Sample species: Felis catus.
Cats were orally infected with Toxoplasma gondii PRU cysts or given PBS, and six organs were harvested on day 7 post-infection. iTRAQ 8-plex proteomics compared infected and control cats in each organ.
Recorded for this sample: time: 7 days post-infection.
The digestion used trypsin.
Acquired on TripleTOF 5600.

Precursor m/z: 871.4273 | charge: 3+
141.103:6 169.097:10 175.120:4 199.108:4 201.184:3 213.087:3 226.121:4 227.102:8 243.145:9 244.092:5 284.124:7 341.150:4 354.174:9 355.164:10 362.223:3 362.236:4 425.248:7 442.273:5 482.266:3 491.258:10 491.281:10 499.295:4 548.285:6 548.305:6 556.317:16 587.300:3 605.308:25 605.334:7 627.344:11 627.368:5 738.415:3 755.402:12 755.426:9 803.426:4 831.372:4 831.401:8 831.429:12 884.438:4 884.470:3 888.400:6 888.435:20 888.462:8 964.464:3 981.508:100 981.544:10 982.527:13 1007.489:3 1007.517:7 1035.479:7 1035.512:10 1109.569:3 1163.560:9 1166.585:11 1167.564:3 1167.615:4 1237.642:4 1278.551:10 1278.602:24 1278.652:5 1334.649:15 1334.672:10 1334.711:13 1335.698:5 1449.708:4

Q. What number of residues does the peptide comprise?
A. The peptide is 24 residues long.

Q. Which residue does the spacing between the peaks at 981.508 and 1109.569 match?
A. It works out to 128.061, which fits glutamine (Q) (residue mass 128.059).

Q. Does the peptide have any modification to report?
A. Yes, report an iTRAQ 8-plex tag on the N-terminus.

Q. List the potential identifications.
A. (itraq8)-GEGGPEGFQDPAGQPEQAGGPGLR
Estimated confidence: very high

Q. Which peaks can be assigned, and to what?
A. 981.508 -> y10 | 605.308 -> b4 | 1278.602 -> b10 | 888.435 -> b7 | 556.317 -> y6 | 831.429 -> b6 | 1166.585 -> y12 | 169.097 -> PA internal | 491.258 -> y10²⁺ | 355.164 -> QPE internal | 491.281 -> b2 | 1035.512 -> b8 | 1334.672 -> y14 | 755.426 -> y8 | 1163.560 -> b9 | 227.102 -> PE internal | 425.248 -> y4-NH3 | 1007.517 -> a8 | 284.124 -> GPE internal | 141.103 -> PA-CO internal | 548.305 -> b3 | 244.092 -> QD internal | 627.368 -> y7 | 442.273 -> y4 | 226.121 -> QP internal | 499.295 -> y5 | 199.108 -> PE-CO internal | 175.120 -> y1 | 803.426 -> a6 | 1449.708 -> y15 | 1237.642 -> y13 | 362.236 -> b1 | 587.300 -> b4-H2O | 482.266 -> y5-NH3 | 213.087 -> DP internal | 884.470 -> y9 | 1109.569 -> y11

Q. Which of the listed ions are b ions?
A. b1, b2, b3, b4, b6, b7, b8, b9 and b10.